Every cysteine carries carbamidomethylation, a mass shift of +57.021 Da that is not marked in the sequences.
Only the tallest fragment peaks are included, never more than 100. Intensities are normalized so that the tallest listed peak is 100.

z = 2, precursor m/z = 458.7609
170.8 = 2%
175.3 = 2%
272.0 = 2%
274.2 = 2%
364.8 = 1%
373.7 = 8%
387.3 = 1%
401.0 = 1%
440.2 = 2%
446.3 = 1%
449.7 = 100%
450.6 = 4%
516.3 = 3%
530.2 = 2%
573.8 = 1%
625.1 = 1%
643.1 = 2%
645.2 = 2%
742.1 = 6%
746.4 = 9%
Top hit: GLTEEIVR
Chance of being right: 0.99
Modified residues: none
Source protein: Iron-regulated ABC transporter membrane component SufB (C8U37_11210, A0A2T5IIW4)
Protein positions: 27-34
Measured neutral mass: 915.507 Da
Residues the ladder does not order: G1-L2
Explained peaks: 449.7 -> p-H2O++, 746.4 -> y6, 373.7 -> y6++, 742.1 -> b7, 516.3 -> y4, 643.1 -> b6, 530.2 -> b5, 645.2 -> y5

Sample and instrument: Sample organism: Trichococcus patagoniensis. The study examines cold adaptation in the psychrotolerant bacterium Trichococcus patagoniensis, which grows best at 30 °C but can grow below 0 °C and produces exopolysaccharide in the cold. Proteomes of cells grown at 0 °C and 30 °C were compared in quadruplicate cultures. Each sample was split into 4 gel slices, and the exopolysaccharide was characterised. The sample: strain: DSM 18806T; material: cells; treatment: growth at 0 °C; extract: French press lysate, in-gel tryptic digest; fraction: gel slice b. Proteolysis was carried out with trypsin. Acquired on LTQ Orbitrap with CID. MS2 resolution: low (0.5 m/z tolerance).